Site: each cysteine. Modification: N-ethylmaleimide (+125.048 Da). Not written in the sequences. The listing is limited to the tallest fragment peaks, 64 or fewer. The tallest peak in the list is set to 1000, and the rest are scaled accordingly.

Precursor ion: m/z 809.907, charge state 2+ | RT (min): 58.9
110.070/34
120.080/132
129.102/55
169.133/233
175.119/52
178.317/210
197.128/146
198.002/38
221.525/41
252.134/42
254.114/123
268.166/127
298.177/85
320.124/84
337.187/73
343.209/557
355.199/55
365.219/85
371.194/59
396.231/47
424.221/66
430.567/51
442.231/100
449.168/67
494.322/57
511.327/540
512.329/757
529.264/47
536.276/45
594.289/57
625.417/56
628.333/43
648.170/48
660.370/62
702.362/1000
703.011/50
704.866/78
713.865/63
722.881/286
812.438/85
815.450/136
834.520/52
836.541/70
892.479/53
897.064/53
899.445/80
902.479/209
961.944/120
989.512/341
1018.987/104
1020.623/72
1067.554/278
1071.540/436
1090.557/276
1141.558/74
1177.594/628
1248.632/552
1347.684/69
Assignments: 175.119 [y1 +R] | 343.209 [y3 +PA] | 702.362 [y6 +PFD] | 815.450 [y7 +I] | 902.479 [y8 +S] | 989.512 [y9 +S] | 1090.557 [y10 +T] | 1177.594 [y11 +S] | 1248.632 [y12 +A] | 1347.684 [y13 +V] | 722.881 [y14^2 +P] | 371.194 [b4] | 442.231 [b5 +A] | 529.264 [b6 +S] | 713.865 [y14-18^2] | 254.114 [b3-18] | 424.221 [b5-18] | 899.445 [b10-18] | 169.133 [PV-28 internal] | 197.128 [PV internal] | 268.166 [PVA internal] | 298.177 [SIP internal] | 355.199 [SPVA internal] | 120.080 [immonium F]
Assignment: SSPVASTSSIPFDPAR - confident
Calculated monoisotopic mass: 1617.7999 Da
Matched intensity: 57%
Backbone bonds with an ion: 11 of 15
Protein's organism: Rhodotorula toruloides
Measured neutral mass: 1617.799 Da
Specificity: one end was not made by the enzyme
Order taken from the database: P11-D13, P14-A15

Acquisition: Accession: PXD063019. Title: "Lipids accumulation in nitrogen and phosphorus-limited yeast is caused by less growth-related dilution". The study covers Yarrowia lipolytica and Rhodotorula toruloides. Sample details: strain: IFO0880; material: cells; method: label-free data-dependent acquisition, Orbitrap Fusion Lumos. The digestion used trypsin. The method of fragmentation was HCD.